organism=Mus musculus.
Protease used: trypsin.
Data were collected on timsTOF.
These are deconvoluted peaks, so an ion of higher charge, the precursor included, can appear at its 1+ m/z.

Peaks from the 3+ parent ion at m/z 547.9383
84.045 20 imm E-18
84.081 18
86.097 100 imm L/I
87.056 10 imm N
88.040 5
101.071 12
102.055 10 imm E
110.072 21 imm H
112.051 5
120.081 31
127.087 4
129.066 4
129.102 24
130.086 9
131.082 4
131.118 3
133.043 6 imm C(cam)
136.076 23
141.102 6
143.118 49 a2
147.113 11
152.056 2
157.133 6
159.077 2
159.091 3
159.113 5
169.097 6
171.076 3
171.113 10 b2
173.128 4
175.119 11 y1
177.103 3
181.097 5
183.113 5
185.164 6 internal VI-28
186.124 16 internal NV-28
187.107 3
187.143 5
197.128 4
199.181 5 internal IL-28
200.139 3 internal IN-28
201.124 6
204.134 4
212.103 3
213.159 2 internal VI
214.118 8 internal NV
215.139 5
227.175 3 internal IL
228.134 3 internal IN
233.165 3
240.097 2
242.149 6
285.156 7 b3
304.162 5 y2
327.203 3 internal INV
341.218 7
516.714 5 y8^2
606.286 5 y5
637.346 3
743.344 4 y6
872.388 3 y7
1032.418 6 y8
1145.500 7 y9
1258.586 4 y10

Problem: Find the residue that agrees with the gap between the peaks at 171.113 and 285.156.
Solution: A difference of 114.043 is observed; it matches asparagine (N), residue mass 114.043.

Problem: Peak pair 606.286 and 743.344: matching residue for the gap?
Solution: Gap of 137.058 observed, consistent with residue mass 137.059 for histidine (H).

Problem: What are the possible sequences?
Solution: GINVILC(+57.02)EHSNTER
Confidence: very strong, 99%

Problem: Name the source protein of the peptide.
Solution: NIF3-like protein 1 (Nif3l1, Q9EQ80), residues 330 to 343.

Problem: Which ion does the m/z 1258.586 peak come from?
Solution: The annotation at m/z 1258.586 is y10, which stands for the last 10 residues (ILCEHSNTER), charge 1+.

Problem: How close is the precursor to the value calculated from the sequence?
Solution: Against the calculated m/z of 547.9386, the error is -0.6 ppm.

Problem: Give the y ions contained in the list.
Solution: y1, y2, y5, y6, y7, y8, y9 and y10.